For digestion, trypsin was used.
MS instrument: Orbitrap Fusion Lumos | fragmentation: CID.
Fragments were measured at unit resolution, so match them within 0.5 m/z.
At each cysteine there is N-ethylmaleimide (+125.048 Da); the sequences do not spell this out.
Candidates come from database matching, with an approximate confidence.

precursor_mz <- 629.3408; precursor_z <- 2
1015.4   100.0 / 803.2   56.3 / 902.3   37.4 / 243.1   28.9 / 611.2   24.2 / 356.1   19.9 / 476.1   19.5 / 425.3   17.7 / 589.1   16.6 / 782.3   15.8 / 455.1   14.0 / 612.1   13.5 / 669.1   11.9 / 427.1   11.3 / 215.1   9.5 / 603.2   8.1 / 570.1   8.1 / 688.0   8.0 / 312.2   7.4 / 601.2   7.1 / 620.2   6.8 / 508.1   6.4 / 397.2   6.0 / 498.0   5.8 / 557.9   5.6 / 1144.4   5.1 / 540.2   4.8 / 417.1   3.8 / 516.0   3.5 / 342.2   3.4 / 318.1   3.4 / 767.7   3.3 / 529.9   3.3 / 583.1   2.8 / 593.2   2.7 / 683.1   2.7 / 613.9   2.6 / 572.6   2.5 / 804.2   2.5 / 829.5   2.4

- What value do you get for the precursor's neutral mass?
  1256.667 Da, calculated as (m/z − 1.00728) × 2.

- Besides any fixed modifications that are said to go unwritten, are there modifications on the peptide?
  None to report.

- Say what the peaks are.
  476.1 [y3 +CTK], 589.1 [y4 +I], 688.0 [y5 +V], 803.2 [y6 +D], 902.3 [y7 +V], 1015.4 [y8 +L], 508.1 [y8²⁺], 1144.4 [y9 +E], 572.6 [y9²⁺], 243.1 [b2 +IE], 356.1 [b3 +L], 455.1 [b4 +V], 570.1 [b5 +D], 669.1 [b6 +V], 782.3 [b7 +I], 215.1 [a2], 427.1 [a4], 620.2 [parent-H2O²⁺], 804.2 [y6 isotope]

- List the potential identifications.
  {"IELVDVICTK": 0.99}

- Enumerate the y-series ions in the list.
  y3, y4, y5, y6, y7, y8 and y9.

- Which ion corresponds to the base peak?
  Ion y8 is the peak at m/z 1015.4: the last 8 residues (LVDVICTK), charge 1+.

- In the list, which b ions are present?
  b2, b3, b4, b5, b6 and b7.